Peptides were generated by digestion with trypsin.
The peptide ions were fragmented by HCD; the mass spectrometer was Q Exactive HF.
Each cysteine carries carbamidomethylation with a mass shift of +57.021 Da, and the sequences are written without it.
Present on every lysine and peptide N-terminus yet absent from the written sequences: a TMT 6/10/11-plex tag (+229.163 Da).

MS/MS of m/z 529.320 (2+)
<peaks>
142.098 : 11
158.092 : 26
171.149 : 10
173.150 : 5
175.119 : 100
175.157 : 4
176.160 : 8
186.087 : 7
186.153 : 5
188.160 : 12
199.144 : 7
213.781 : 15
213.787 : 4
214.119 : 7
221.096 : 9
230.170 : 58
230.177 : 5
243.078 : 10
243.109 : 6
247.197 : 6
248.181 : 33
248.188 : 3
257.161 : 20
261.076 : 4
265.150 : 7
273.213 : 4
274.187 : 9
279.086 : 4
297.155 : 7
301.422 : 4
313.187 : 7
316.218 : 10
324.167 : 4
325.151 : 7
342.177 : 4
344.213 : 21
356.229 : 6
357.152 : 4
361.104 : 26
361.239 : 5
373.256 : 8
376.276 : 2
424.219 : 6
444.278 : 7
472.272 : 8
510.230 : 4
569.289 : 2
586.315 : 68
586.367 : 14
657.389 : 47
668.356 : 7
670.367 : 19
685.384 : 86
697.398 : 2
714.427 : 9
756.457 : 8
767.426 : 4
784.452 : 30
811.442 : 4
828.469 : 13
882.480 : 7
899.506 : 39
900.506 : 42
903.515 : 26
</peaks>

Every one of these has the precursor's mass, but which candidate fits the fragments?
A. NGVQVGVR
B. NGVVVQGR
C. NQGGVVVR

The answer is NQGGVVVR, option C.

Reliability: 0.99
Peak identities:
ion	m/z
y1-NH3	158.092
VV-CO internal	171.149
y1	175.119
QG internal	186.087
VV internal	199.144
GGV internal	214.119
cleaved tag	230.170
QGG internal	243.109
y2-NH3	257.161
y2	274.187
GGVV internal	313.187
a1	316.218
QGGV internal	342.177
b1	344.213
y3-NH3	356.229
y3	373.256
a2	444.278
b2	472.272
b4-NH3	569.289
b4	586.315
y6	586.367
a5	657.389
b5-NH3	668.356
b5	685.384
y7-NH3	697.398
y7	714.427
a6	756.457
b6-NH3	767.426
b6	784.452